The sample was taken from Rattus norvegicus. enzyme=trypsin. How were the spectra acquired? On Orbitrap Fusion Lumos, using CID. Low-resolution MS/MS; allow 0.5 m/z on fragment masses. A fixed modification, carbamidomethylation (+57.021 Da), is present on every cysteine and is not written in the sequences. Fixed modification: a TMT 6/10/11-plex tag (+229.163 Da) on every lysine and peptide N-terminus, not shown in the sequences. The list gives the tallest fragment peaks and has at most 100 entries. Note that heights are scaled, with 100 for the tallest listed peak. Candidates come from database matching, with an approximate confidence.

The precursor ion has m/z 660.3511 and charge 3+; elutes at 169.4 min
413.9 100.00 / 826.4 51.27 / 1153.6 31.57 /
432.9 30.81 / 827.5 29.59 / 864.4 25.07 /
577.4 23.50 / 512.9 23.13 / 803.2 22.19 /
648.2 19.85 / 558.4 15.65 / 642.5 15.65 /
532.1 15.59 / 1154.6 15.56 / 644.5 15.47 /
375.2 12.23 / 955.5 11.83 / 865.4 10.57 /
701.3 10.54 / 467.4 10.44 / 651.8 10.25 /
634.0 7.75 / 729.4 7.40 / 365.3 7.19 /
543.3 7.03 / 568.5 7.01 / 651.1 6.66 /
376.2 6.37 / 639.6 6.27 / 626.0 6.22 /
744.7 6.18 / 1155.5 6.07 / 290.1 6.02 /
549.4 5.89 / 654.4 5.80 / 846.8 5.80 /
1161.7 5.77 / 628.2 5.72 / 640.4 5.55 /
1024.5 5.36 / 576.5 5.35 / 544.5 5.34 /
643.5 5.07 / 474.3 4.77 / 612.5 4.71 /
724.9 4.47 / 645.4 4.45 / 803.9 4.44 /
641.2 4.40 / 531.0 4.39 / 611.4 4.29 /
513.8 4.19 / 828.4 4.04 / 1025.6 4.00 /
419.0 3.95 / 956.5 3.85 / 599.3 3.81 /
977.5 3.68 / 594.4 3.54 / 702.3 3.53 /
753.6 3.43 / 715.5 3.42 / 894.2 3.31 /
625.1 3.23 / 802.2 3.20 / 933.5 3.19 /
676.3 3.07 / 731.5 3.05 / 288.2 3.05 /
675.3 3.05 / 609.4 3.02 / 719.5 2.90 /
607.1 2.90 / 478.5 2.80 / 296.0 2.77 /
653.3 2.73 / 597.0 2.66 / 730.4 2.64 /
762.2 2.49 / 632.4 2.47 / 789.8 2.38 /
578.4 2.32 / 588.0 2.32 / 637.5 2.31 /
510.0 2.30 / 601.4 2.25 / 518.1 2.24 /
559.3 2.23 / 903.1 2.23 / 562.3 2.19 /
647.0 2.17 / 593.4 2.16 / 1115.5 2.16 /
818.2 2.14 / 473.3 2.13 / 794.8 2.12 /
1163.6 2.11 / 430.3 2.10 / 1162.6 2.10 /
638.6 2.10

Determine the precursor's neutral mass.
A neutral mass of 1978.031 Da follows from (m/z − 1.00728) × 3.

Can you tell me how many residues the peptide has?
16 residues long.

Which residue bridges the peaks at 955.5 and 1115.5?
Gap 160.0: cysteine (C) with carbamidomethylation, residue mass 160.0.

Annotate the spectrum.
288.2 [y2], 375.2 [y3], 474.3 [y4], 632.4 [y6], 729.4 [y7], 826.4 [y8], 413.9 [y8++], 955.5 [y9], 1115.5 [y10], 558.4 [y10++], 430.3 [b2], 543.3 [b3], 644.5 [b4], 701.3 [b5], 864.4 [b6], 432.9 [b6++], 1024.5 [b7], 512.9 [b7++], 1153.6 [b8], 577.4 [b8++], 803.2 [b13++], 645.4 [b4 13C], 702.3 [b5 13C], 730.4 [y7 13C], 827.5 [y8 13C], 865.4 [b6 13C], 956.5 [y9 13C], 1025.6 [b7 13C], 1154.6 [b8 13C]

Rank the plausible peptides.
1. SLLTGYCEPPTGVSLR (prob. 0.99)

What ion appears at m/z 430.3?
The ion b2 accounts for m/z 430.3: the first 2 residues (SL), charge 1+.

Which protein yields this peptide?
Cytochrome c-1 (Cyc1, D3ZFQ8), residues 214 to 229.

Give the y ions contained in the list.
y2, y3, y4, y6, y7, y8, y9 and y10.

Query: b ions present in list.
b2, b3, b4, b5, b6, b7, b8 and b13.